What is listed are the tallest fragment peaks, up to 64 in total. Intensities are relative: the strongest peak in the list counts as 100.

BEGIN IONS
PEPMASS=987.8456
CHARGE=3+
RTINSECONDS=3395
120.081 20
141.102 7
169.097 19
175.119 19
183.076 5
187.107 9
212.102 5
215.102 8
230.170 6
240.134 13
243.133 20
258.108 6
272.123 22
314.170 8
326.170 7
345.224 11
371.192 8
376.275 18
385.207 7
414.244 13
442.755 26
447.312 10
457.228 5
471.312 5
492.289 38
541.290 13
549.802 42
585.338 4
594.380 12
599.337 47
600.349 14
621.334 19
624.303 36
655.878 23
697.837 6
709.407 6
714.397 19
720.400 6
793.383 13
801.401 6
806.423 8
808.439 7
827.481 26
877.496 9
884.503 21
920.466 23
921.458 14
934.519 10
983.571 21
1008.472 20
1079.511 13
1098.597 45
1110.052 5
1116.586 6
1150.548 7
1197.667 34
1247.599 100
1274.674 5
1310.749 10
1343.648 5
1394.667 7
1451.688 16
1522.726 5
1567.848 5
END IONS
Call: (tmt)-QLENLGVDVIEAGFPAASQGDFEAVR
Conf.: very high
Modified residues: a TMT 6/10/11-plex tag on the N-terminus; Theoretical neutral mass: 2960.5083 Da; Bond coverage: 20 of 25; Precursor neutral mass: 2960.515 Da
Peak annotations: y12 at 1247.599, b8 at 1098.597, y12^2+ at 624.303, b9 at 1197.667, b5 at 827.481, internal-GVD at 272.123, b6 at 884.503, b7 at 983.571, Imm-F at 120.081, internal-LE at 243.133, y9 at 1008.472, y1 at 175.119, b4 at 714.397, y5 at 621.334, internal-PA at 169.097, y14 at 1451.688, b3 at 600.349, y7 at 793.383, y10 at 1079.511, internal-PAA at 240.134, y3 at 345.224, b10 at 1310.749, internal-VD-28 at 187.107, internal-VD at 215.102, internal-VDV at 314.170, internal-GVDV at 371.192, y11 at 1150.548, internal-PA-28 at 141.102, internal-LGVD at 385.207, y13 at 1394.667, internal-EAG at 258.108, y13^2+ at 697.837, tag ion at 230.170, internal-DVIE at 457.228, y15 at 1522.726, b13 at 1567.848, b2 at 471.312

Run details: The biological material was derived from Oceanidesulfovibrio marinus. Conditions of this sample: run type: fraction series; strain: CS1; material: cells. Enzymatic digestion was performed using trypsin. Run on Q Exactive Plus, fragmented with HCD.